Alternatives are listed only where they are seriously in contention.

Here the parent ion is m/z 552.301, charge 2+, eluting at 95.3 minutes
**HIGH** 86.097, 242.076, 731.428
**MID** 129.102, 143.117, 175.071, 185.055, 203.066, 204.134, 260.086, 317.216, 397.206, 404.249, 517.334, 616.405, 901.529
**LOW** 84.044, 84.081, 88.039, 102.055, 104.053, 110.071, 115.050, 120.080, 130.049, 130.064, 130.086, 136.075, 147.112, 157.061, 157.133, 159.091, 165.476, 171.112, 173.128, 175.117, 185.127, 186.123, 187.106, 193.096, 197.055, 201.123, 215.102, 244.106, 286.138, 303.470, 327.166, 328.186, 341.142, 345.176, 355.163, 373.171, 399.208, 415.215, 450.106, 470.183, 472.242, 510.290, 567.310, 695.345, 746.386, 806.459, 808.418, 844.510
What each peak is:
Imm-L/I 86.097
y7+ 731.428
b3-H2O+ 242.076
a2+ 175.071
y4+ 404.249
y2+ 204.134
y1-H2O+ 129.102
y5+ 517.334
b3+ 260.086
internal-GL-CO 143.117
y6+ 616.405
b2-H2O+ 185.055
y9+ 901.529
b2+ 203.066
y3+ 317.216
y1+ 147.112
internal-GL 171.112
internal-GLD 286.138
Imm-K-NH3 84.081
a1+ 88.039
y2-NH3+ 187.106
y8+ 844.510
b4+ 373.171
y2-H2O+ 186.123
a4+ 345.176
internal-DVIS 415.215
internal-LDV 328.186
internal-DV 215.102
internal-IS 201.123
b5-H2O+ 470.183
y1-NH3+ 130.086
internal-IS-CO 173.128
b4-H2O+ 355.163
Assignment: DSGLDVISIGK
Conf.: 0.99
Mods: none; Formula: C47H82N12O18; Measured neutral mass: 1102.587 Da; Residues whose order the peaks leave open: D1-S2

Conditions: The specimen is from Bacillus atrophaeus ATCC 9372. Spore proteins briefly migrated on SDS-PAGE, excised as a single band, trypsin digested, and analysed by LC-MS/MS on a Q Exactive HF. Experimental condition: strain: ATCC 9372; material: spores; extract: SDS-PAGE single band, trypsin digest. Enzymatic digestion was performed using trypsin. Acquisition was done on Q Exactive HF.